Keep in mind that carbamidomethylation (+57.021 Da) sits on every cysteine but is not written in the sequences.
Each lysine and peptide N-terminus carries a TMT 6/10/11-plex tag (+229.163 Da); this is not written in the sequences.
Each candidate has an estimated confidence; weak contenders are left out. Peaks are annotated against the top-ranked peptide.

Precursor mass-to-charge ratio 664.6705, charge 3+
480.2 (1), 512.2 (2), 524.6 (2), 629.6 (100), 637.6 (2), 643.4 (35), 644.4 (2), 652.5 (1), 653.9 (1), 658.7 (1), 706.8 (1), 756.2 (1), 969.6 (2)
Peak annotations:
b8: 969.6
Proposed sequence: ANLIGGVDM[Oxidation]VTDDDRR
Conf.: low
Precursor neutral mass: 1990.990 Da

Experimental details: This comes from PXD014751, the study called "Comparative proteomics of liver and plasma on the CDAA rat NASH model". The sample analysed here came from Rattus norvegicus. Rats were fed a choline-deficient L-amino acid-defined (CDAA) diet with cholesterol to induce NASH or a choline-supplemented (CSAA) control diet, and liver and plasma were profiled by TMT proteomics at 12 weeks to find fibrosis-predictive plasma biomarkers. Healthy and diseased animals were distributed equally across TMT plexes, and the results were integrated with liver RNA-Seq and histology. Sample details: strain: Han Wistar (RjHan:WI); time: 12 weeks on diet; diet: CDAA and CSAA animals mixed in one TMT plex. Digestion enzyme: trypsin. Fragmentation was carried out by CID, with Orbitrap Fusion Lumos as the instrument. Fragments were measured at unit resolution, so match them within 0.5 m/z.